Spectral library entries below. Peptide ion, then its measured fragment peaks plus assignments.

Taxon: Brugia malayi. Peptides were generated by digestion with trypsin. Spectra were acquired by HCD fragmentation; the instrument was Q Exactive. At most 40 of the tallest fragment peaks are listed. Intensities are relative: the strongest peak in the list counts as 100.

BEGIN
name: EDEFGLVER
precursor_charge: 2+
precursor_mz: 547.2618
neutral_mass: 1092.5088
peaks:
102.0548 : 29 [a1] / 120.0804 : 100 [immonium F] / 129.1018 : 7 / 136.0753 : 11 /
143.1170 : 7 [int. GL-CO] / 147.1121 : 9 / 158.0917 : 8 [y1-NH3] / 171.1118 : 8 [int. GL] /
173.1278 : 7 / 175.1181 : 48 [y1] / 181.0598 : 19 / 197.1276 : 7 /
199.0708 : 11 / 201.1230 : 9 / 215.1379 : 21 / 217.0812 : 6 [a2] /
227.0653 : 24 [b2-H2O] / 231.1121 : 9 / 245.0755 : 22 [b2] / 264.9656 : 7 /
282.9762 : 23 / 285.9576 : 7 / 287.1335 : 7 [y2-NH3] / 303.9680 : 8 /
304.1597 : 34 [y2] / 356.1062 : 11 [b3-H2O] / 374.1170 : 8 [b3] / 403.2279 : 47 [y3] /
436.9851 : 42 / 479.2579 : 24 / 516.3117 : 22 [y4] / 560.1943 : 7 [b5-H2O] /
573.3328 : 83 [y5] / 588.7033 : 6 / 679.3747 : 10 / 714.9738 : 6 /
720.3996 : 35 [y6] / 849.4407 : 10 [y7] / 867.5570 : 6 / 1103.8411 : 7
END
Est. probability: 99%

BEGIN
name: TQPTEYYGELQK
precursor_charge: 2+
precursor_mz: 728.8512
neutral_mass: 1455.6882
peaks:
101.0710 : 11 [immonium Q] / 102.0550 : 7 [immonium E] / 119.0813 : 100 / 129.0656 : 7 /
129.1019 : 23 [y1-H2O] / 130.0859 : 11 [y1-NH3] / 136.0752 : 42 [immonium Y] / 140.0701 : 6 /
147.1123 : 11 [y1] / 171.1121 : 25 [int. PT-CO] / 178.0493 : 11 / 181.0965 : 29 [int. PT-H2O] /
187.0706 : 10 [int. GE] / 195.0757 : 45 / 199.1069 : 19 [int. PT] / 212.1022 : 9 [b2-H2O] /
213.0860 : 8 [b2-NH3] / 221.0913 : 11 [int. YG] / 230.1126 : 67 [b2] / 231.0966 : 11 [int. TE] /
240.1334 : 8 / 242.1488 : 8 [int. LQ] / 257.1595 : 11 [y2-H2O] / 258.1436 : 21 [y2-NH3] /
275.1701 : 8 [y2] / 299.1375 : 11 / 300.1545 : 6 [int. GEL] / 310.1383 : 23 [b3-NH3] /
328.1491 : 16 [int. PTE] / 350.1329 : 15 [int. YGE] / 388.2535 : 11 [y3] / 463.2165 : 10 [int. YGEL] /
491.2109 : 8 [int. PTEY] / 574.3170 : 17 [y5] / 614.2953 : 50 [y10++] / 737.3795 : 14 [y6] /
900.4429 : 17 [y7] / 1029.4843 : 11 [y8] / 1130.5309 : 11 [y9] / 1227.5848 : 74 [y10]
END
Est. probability: 99%